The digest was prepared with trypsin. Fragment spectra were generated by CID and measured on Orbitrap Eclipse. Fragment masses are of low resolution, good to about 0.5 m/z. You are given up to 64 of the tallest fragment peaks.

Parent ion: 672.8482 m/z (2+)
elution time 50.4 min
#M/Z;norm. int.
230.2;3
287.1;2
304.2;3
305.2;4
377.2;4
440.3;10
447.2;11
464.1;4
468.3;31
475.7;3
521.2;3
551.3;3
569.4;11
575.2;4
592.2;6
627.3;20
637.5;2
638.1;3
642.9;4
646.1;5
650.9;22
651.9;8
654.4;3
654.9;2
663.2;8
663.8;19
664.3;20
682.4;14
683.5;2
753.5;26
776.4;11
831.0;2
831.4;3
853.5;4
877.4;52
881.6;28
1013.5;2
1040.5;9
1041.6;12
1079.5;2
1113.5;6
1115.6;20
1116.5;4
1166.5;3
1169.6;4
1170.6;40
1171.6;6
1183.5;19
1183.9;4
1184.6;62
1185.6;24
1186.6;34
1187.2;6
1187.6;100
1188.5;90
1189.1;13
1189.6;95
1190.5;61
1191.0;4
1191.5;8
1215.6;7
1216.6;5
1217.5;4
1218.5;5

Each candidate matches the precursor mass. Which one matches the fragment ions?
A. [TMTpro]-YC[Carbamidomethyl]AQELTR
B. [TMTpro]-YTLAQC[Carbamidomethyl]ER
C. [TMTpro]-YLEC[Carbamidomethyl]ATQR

Answer: B, [TMTpro]-YTLAQC[Carbamidomethyl]ER.

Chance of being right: 99%
Interpreted peaks: 287.1 [y2-NH3] | 304.2 [y2] | 440.3 [a1] | 447.2 [y3-NH3] | 464.1 [y3] | 468.3 [b1] | 551.3 [b2-H2O] | 569.4 [b2] | 575.2 [y4-NH3] | 592.2 [y4] | 654.4 [a3] | 663.2 [y5] | 663.8 [precursor-H2O 2+] | 682.4 [b3] | 683.5 [b3 isotope] | 753.5 [b4] | 776.4 [y6] | 877.4 [y7] | 881.6 [b5] | 1013.5 [a6] | 1041.6 [b6] | 1170.6 [b7] | 1171.6 [b7 isotope]